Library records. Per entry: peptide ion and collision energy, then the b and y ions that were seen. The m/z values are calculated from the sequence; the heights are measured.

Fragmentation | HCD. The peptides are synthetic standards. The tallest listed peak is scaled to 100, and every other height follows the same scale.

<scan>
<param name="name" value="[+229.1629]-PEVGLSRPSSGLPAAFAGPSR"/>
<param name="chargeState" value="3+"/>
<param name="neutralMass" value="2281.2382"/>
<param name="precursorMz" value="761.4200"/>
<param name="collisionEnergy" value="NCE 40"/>
<mass>175.119 359.204 416.225 456.266 484.790 487.262 555.334 612.355 620.348 634.331 648.859 705.401 725.440 753.927 776.405 789.446 812.472 824.965 864.463 873.458 898.499 913.997 934.017 962.528 978.518 986.542 1043.563 1054.571 1130.595 1217.627 1314.680</mass>
<I>100 23 24 40 15 20 23 37 6 11 13 55 32 11 19 32 14 42 16 87 21 25 7 32 11 10 17 36 10 10 72</I>
<annotation>"y1" "y3" "y4" "b2" "b7 2+" "y5" "b3" "b4" "b10 2+" "y6" "b11 2+" "b12 2+" "b5" "b13 2+" "y8" "b14 2+" "b6" "b15 2+" "y18 2+" "y9" "b16 2+" "y19 2+" "b17 2+" "b18 2+" "y20 2+" "y10" "y11" "b20 2+" "y12" "y13" "y14"</annotation>
</scan>

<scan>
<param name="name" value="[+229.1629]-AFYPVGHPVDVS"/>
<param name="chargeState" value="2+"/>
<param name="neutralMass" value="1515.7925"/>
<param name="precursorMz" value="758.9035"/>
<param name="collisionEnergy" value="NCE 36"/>
<mass>205.118 301.207 448.276 501.274 516.266 549.800 599.335 611.339 653.325 656.848 706.382 708.392 710.347 807.460 864.482 906.468 1001.541</mass>
<I>1 12 31 29 12 6 6 88 2 37 2 9 1 39 100 2 26</I>
<annotation>"y2" "b1" "b2" "b7 2+" "y5" "b8 2+" "b9 2+" "b3" "y6" "b10 2+" "b11 2+" "b4" "y7" "b5" "b6" "y9" "b7"</annotation>
</scan>

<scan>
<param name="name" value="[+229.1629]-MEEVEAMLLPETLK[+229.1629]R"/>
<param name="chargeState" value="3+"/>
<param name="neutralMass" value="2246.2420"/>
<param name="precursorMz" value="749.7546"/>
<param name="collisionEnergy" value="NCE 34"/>
<mass>175.119 361.211 373.758 486.806 490.253 543.348 619.296 700.928 718.364 847.407 918.444 972.604 1037.072 1049.484 1162.569</mass>
<I>67 17 50 100 17 33 17 33 33 33 50 83 17 33 17</I>
<annotation>"y1" "b1" "y4 2+" "y6 2+" "b2" "y7 2+" "b3" "y10 2+" "b4" "b5" "b6" "y6" "b14 2+" "b7" "b8"</annotation>
</scan>

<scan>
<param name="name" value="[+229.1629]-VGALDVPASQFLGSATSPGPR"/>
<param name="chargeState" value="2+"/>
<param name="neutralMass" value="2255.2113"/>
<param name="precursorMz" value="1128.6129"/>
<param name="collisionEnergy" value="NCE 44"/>
<mass>175.119 272.172 329.193 329.239 386.260 426.246 457.297 513.278 570.381 609.317 614.326 685.408 772.395 784.477 829.416 881.529 942.500 952.567 1039.599 1089.569 1167.657 1217.627 1304.659 1375.696 1472.749 1571.818 1686.845</mass>
<I>7 4 2 28 39 21 37 7 14 1 3 100 3 18 7 1 4 2 2 3 1 2 2 2 12 8 1</I>
<annotation>"y1" "y2" "y3" "b1" "b2" "y4" "b3" "y5" "b4" "y12 2+" "y6" "b5" "y8" "b6" "y9" "b7" "y10" "b8" "b9" "y11" "b10" "y12" "y13" "y14" "y15" "y16" "y17"</annotation>
</scan>

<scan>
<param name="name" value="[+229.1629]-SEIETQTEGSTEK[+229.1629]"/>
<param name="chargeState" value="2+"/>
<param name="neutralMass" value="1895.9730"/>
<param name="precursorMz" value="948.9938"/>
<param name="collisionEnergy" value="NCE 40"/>
<mass>317.202 376.276 446.245 505.318 559.329 606.366 688.371 693.398 750.419 789.419 879.462 917.478 980.510 1018.525 1108.568 1209.616 1338.659</mass>
<I>100 18 39 46 78 8 18 4 13 19 31 6 6 13 5 5 7</I>
<annotation>"b1" "y1" "b2" "y2" "b3" "y3" "b4" "y4" "y5" "b5" "y6" "b6" "y7" "b7" "y8" "y9" "y10"</annotation>
</scan>

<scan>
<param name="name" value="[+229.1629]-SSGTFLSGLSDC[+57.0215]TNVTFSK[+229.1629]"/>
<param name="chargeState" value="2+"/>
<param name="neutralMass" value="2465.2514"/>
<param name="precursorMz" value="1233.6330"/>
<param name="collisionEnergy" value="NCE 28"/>
<mass>317.202 376.276 404.234 463.308 562.303 610.376 709.372 711.424 810.492 822.456 909.488 924.535 966.509 1025.583 1079.593 1166.625 1185.614 1281.652 1300.641 1387.672 1542.731 1557.778 1644.810 1755.842</mass>
<I>25 73 21 66 25 50 57 96 13 83 60 11 27 11 50 23 100 81 17 64 13 29 30 13</I>
<annotation>"b1" "y1" "b2" "y2" "b4" "y3" "b5" "y4" "y5" "b6" "b7" "y6" "b8" "y7" "b9" "b10" "y8" "b11" "y9" "y10" "b13" "y12" "y13" "b15"</annotation>
</scan>

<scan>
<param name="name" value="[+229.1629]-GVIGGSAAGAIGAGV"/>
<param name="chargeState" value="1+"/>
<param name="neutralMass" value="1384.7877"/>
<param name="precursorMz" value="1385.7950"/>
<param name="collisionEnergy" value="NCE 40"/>
<mass>175.108 287.192 386.260 499.344 556.366 613.387 700.419 771.456 842.493 899.515 970.552</mass>
<I>3 72 100 35 26 27 42 27 21 37 13</I>
<annotation>"y2" "b1" "b2" "b3" "b4" "b5" "b6" "b7" "b8" "b9" "b10"</annotation>
</scan>

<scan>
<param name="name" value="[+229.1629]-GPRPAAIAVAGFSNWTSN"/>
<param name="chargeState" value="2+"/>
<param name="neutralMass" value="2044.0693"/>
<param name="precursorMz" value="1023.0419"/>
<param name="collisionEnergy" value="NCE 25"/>
<mass>133.061 220.093 321.140 507.220 531.835 540.346 567.353 595.864 621.263 669.398 708.295 708.435 712.914 769.936 779.473 862.975 892.557 912.385 913.499 957.015 963.594 983.422 1062.662 1082.490 1133.699 1153.527 1190.721 1337.789 1424.821 1538.864</mass>
<I>4 7 13 13 4 6 3 10 5 8 7 4 13 61 5 92 11 9 100 69 9 13 27 4 18 6 6 10 5 8</I>
<annotation>"y1" "y2" "y3" "y4" "b9 2+" "b3" "b10 2+" "b11 2+" "y5" "b12 2+" "y6" "b5" "b13 2+" "b14 2+" "b6" "b15 2+" "b7" "y8" "b16 2+" "b17 2+" "b8" "y9" "b9" "y10" "b10" "y11" "b11" "b12" "b13" "b14"</annotation>
</scan>